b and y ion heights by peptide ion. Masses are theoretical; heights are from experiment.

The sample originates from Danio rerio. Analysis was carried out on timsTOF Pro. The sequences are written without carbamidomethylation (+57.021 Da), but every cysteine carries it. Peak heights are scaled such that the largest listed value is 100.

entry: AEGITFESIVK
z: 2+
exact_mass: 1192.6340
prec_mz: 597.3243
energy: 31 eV
MZ: [246.181, 258.108, 359.265, 371.193, 446.297, 472.240, 575.340, 722.408, 823.456, 835.383, 936.540, 993.562]
y: [42, 83, 12, 11, 100, 61, 66, 55, 29, 25, 43, 46]
assignment: ["y2", "b3", "y3", "b4", "y4", "b5", "y5", "y6", "y7", "b8", "y8", "y9"]

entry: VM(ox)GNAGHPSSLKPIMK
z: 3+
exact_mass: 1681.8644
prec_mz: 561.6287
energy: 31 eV
MZ: [247.111, 278.153, 304.133, 342.150, 390.677, 391.237, 408.754, 418.175, 434.193, 452.270, 477.709, 488.290, 489.213, 500.797, 534.251, 546.234, 569.326, 597.837, 598.298, 616.385, 633.355, 646.824, 683.293, 690.377, 718.888, 729.469, 768.887, 780.346, 792.405, 816.501, 867.378, 903.533, 954.410, 1000.586, 1067.494, 1137.645, 1194.666, 1195.589, 1265.703, 1379.746]
y: [2, 24, 5, 4, 2, 8, 4, 5, 3, 5, 2, 81, 2, 33, 6, 5, 13, 10, 4, 16, 14, 4, 12, 14, 100, 3, 3, 3, 33, 20, 2, 19, 2, 43, 3, 2, 3, 3, 1, 1]
assignment: ["b2", "y2", "b3", "b7++", "b8++", "y3", "y7++", "b4", "b9++", "y8++", "b10++", "y4", "b5", "y9++", "b11++", "b6", "y10++", "y11++", "b12++", "y5", "y12++", "b13++", "b7", "y13++", "y14++", "y6", "b15++", "b8", "y15++", "y7", "b9", "y8", "b10", "y9", "b11", "y10", "y11", "b12", "y12", "y13"]

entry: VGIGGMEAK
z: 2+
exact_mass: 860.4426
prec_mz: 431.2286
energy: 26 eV
MZ: [218.150, 347.193, 478.233, 535.254, 592.276, 644.307, 705.360, 715.344, 762.381]
y: [15, 10, 16, 40, 100, 5, 15, 11, 37]
assignment: ["y2", "y3", "y4", "y5", "y6", "b7", "y7", "b8", "y8"]

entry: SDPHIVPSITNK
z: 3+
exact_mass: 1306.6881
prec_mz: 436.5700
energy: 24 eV
MZ: [261.156, 275.635, 325.169, 330.190, 362.203, 437.178, 475.287, 504.795, 550.262, 553.322, 562.320, 649.330, 659.372, 758.441, 833.415, 871.525]
y: [16, 36, 36, 36, 57, 79, 19, 37, 100, 75, 43, 54, 44, 28, 26, 34]
assignment: ["y2", "b5++", "b6++", "y6++", "y3", "b4", "y4", "y9++", "b5", "y10++", "y5", "b6", "y6", "y7", "b8", "y8"]

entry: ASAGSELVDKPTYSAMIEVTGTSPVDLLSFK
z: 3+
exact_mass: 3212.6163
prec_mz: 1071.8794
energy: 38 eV
MZ: [294.181, 381.213, 494.297, 503.210, 607.381, 616.294, 715.362, 722.408, 804.882, 861.424, 925.946, 975.480, 1005.562, 1026.004, 1055.537, 1163.631, 1264.678]
y: [35, 77, 39, 31, 100, 12, 31, 39, 75, 56, 52, 39, 11, 25, 48, 40, 14]
assignment: ["y2", "y3", "y4", "b6", "y5", "b7", "b8", "y6", "b16++", "b17++", "b18++", "b19++", "y9", "b20++", "b11", "y11", "y12"]

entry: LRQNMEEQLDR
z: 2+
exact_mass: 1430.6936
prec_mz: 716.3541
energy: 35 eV
MZ: [290.146, 398.251, 512.294, 531.289, 643.334, 660.331, 772.377, 789.374, 901.420, 920.414, 1029.478, 1034.457, 1162.516, 1257.589]
y: [63, 67, 27, 100, 92, 42, 73, 73, 21, 77, 50, 96, 46, 17]
assignment: ["y2", "b3", "b4", "y4", "b5", "y5", "b6", "y6", "b7", "y7", "b8", "y8", "y9", "b10"]

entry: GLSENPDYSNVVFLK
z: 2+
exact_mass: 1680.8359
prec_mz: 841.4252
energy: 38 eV
MZ: [258.145, 260.197, 387.187, 407.265, 501.230, 506.334, 598.283, 605.402, 713.310, 719.445, 806.477, 876.373, 963.405, 969.540, 1084.567, 1181.620, 1295.663]
y: [59, 65, 13, 100, 14, 78, 47, 42, 12, 28, 14, 45, 14, 41, 24, 34, 11]
assignment: ["b3", "y2", "b4", "y3", "b5", "y4", "b6", "y5", "b7", "y6", "y7", "b8", "b9", "y8", "y9", "y10", "y11"]

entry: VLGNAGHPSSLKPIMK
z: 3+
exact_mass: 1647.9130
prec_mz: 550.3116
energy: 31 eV
MZ: [213.160, 244.649, 270.181, 278.153, 391.237, 452.270, 455.261, 488.290, 500.797, 512.283, 517.275, 569.326, 581.322, 597.837, 616.385, 633.355, 649.342, 690.377, 718.888, 729.469, 746.394, 775.430, 816.501, 903.533, 1000.586, 1137.645, 1161.637, 1194.666]
y: [10, 7, 6, 20, 10, 3, 5, 78, 16, 7, 11, 17, 10, 14, 8, 11, 12, 11, 100, 12, 2, 48, 2, 7, 37, 2, 2, 2]
assignment: ["b2", "y4++", "b3", "y2", "y3", "y8++", "b5", "y4", "y9++", "b6", "b11++", "y10++", "b12++", "y11++", "y5", "y12++", "b7", "y13++", "y14++", "y6", "b8", "y15++", "y7", "y8", "y9", "y10", "b12", "y11"]